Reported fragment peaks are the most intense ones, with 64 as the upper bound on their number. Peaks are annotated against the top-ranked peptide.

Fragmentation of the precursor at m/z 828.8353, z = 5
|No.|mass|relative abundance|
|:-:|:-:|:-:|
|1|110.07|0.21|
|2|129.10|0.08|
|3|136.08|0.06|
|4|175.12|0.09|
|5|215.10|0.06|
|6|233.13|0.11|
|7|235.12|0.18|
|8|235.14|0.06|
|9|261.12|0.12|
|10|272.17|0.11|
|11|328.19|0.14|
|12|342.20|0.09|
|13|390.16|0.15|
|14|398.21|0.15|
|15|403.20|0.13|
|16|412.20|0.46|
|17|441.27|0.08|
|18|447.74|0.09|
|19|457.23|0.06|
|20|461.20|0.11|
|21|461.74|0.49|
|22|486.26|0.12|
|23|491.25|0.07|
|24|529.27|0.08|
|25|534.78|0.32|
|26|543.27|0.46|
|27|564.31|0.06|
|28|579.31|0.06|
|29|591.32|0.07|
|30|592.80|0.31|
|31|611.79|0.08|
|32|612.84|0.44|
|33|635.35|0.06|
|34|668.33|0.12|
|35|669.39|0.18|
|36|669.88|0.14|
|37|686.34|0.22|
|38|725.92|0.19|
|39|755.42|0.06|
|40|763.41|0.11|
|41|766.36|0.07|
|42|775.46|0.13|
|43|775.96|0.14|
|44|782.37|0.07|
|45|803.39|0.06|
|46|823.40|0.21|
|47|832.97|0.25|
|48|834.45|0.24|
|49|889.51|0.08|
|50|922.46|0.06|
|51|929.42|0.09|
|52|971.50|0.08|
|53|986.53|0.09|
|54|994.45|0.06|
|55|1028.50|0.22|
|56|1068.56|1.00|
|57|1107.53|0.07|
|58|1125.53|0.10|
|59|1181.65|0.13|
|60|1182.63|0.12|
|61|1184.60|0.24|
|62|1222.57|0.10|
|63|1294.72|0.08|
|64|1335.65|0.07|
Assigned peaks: 175.12 = y1; 272.17 = y2; 635.35 = y5; 763.41 = y6; 834.45 = y7; 971.50 = y8; 486.26 = y8++; 1068.56 = y9; 534.78 = y9++; 1181.65 = y10; 591.32 = y10++; 1294.72 = y11; 686.34 = b6; 823.40 = b7; 412.20 = b7++; 922.46 = b8; 461.74 = b8++; 543.27 = b9++; 1184.60 = b10; 592.80 = b10++; 668.33 = b6-H2O; 403.20 = b7-H2O++; 215.10 = internal DV; 233.13 = internal PY-CO; 235.12 = internal PH; 261.12 = internal PY; 328.19 = internal LDV; 342.20 = internal LDL; 441.27 = internal LLDV; 457.23 = internal DLLD; 461.20 = internal PYEA; 110.07 = immonium H; 136.08 = immonium Y
Call: RGNWATHVYVPYEAKEEFLDLLDVLLPHAQTYVPR
How sure: probable
Modified residues: none
Chemical formula: C193H287N49O53
Calculated monoisotopic mass: 4139.1269 Da
Mass error: +3.2 ppm
Intensity explained: 64%
Cleavages seen: 14 of 34
Protein match: U6 snRNA phosphodiesterase 1 (USB1, Q9BQ65)
Organism: Homo sapiens
Precursor neutral mass: 4139.140 Da
Residues the ladder does not order: R1-T6, P11-V24, T31-V33

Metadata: Sample species: Homo sapiens. Peptide fragmentation: HCD.